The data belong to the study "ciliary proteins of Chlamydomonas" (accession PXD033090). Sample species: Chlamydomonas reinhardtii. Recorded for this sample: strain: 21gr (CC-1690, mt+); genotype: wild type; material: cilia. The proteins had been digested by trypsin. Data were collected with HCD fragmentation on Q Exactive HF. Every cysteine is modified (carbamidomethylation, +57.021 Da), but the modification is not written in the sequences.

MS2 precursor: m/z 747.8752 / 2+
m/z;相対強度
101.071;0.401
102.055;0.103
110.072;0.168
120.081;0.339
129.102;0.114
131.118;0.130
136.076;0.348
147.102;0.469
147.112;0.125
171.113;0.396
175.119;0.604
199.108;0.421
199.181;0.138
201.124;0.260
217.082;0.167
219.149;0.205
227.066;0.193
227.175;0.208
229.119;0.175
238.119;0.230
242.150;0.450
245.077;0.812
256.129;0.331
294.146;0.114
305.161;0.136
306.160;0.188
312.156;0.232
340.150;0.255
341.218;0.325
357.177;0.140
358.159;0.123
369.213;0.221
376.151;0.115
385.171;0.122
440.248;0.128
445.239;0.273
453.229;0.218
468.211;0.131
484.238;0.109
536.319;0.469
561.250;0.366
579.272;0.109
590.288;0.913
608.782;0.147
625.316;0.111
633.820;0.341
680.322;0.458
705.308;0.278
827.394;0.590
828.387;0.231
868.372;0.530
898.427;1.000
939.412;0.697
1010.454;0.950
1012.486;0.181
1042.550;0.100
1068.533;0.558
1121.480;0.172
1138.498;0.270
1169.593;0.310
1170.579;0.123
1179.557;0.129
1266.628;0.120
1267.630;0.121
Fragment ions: 175.119 = y1, 579.272 = y5, 680.322 = y6, 827.394 = y7, 898.427 = y8, 1068.533 = y10, 1266.628 = y12, 633.820 = y12(2+), 229.119 = b2, 484.238 = b5, 201.124 = a2, 238.119 = internal PTG-18, 242.150 = internal GLA, 256.129 = internal PTG, 369.213 = internal PTGL, 440.248 = internal PTGLA, 102.055 = immonium E, 120.081 = immonium F, 1267.630 = y12+i
Candidates, best first: {"LDPTGLAFTTESSR": 0.99}
Modified residues: none
Calculated monoisotopic mass: 1493.7362 Da
Mass error: -0.2 ppm
Cleavages seen: 8 of 13
From protein: Uncharacterized protein (CHLRE_01g043800v5, A0A2K3E7K8)
Protein positions: 620-633
Species: Chlamydomonas reinhardtii
Probably mixed in: EDLQAAYDHFMR (2+), giving 245.077 = b2, 306.160 = y2, 358.159 = b3, 453.229 = y3, 590.288 = y4, 868.372 = y6, 939.412 = y7, 1010.454 = y8